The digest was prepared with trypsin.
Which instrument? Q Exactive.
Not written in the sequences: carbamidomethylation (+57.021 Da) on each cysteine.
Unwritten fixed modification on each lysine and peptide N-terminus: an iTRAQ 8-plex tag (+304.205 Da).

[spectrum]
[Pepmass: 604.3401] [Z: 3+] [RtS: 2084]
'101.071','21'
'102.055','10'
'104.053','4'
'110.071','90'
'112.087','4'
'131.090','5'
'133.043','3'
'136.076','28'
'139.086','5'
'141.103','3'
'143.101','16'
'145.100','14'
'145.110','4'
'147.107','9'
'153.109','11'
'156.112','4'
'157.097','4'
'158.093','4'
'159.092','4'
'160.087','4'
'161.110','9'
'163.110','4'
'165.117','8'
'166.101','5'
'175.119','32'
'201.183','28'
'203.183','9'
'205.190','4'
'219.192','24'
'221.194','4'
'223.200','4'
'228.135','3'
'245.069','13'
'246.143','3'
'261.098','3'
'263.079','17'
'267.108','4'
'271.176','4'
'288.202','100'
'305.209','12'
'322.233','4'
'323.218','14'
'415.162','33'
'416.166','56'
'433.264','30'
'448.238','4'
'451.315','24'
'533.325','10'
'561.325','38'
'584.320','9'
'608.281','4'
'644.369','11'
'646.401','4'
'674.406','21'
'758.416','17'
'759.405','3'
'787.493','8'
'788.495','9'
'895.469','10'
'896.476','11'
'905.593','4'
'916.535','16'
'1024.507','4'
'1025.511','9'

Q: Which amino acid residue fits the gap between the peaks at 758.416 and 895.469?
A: They sit 137.053 apart, and that matches histidine (H) (residue mass 137.059).

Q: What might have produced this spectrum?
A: QQILEHNLQDIR - confident, 99%

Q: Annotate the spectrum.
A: y1+ at 175.119, y2+ at 288.202, y5+ at 644.369, y6+ at 758.416, y7+ at 895.469, y7++ at 448.238, y8+ at 1024.507, b1+ at 433.264, b2+ at 561.325, b3+ at 674.406, b4+ at 787.493, b5+ at 916.535, b7++ at 584.320, y1-NH3+ at 158.093, y2-NH3+ at 271.176, a2+ at 533.325, int. NL at 228.135, int. EH at 267.108, imm Q at 101.071, imm E at 102.055, imm H at 110.071, imm R-NH3 at 112.087, tag ion at 305.209, y7+ iso1 at 896.476

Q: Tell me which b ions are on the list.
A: b1, b2, b3, b4, b5 and b7.

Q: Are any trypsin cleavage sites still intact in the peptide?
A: No site was missed.